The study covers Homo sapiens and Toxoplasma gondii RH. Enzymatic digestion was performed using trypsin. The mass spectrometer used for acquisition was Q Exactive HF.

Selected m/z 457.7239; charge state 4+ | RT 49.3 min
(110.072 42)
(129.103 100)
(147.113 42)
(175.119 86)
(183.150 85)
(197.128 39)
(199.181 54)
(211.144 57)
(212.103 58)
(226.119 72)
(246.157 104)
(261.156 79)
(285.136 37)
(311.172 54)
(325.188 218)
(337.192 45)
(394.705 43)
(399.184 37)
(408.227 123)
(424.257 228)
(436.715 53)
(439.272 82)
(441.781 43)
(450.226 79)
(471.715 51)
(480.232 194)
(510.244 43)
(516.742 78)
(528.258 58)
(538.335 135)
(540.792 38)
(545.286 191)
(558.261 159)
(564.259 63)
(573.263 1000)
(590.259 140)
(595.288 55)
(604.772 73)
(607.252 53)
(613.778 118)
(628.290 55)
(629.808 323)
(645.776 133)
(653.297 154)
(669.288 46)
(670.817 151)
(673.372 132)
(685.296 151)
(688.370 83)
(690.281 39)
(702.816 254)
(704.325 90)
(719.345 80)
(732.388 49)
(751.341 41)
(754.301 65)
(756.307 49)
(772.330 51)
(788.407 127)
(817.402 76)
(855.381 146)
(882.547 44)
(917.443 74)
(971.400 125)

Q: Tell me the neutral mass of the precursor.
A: 1826.866 Da, obtained as 4 × (m/z − 1.00728).

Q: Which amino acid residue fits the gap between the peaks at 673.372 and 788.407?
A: A gap of 115.035 fits aspartate (D), residue mass 115.027.

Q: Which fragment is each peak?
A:
  147.113 y1 +K
  261.156 y2 +N
  408.227 y3 +F
  545.286 y4 +H
  673.372 y5 +K
  337.192 y5^2+
  788.407 y6 +D
  394.705 y6^2+
  917.443 y7 +E
  516.742 y8^2+ +D
  590.259 y9^2+ +M[+15.9949]
  702.816 y11^2+ +PQ
  197.128 b2 +VP
  424.257 b4 +LN
  129.103 y1-18
  528.258 y4-17
  450.226 y7-18^2+
  558.261 y9-64^2+
  645.776 y10-17^2+
  670.817 y11-64^2+
  325.188 PLN internal
  110.072 imm. H

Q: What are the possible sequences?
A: VPLNPQM[+15.9949]DEDKHFNK
Estimated confidence: high, 99%
Other contenders: none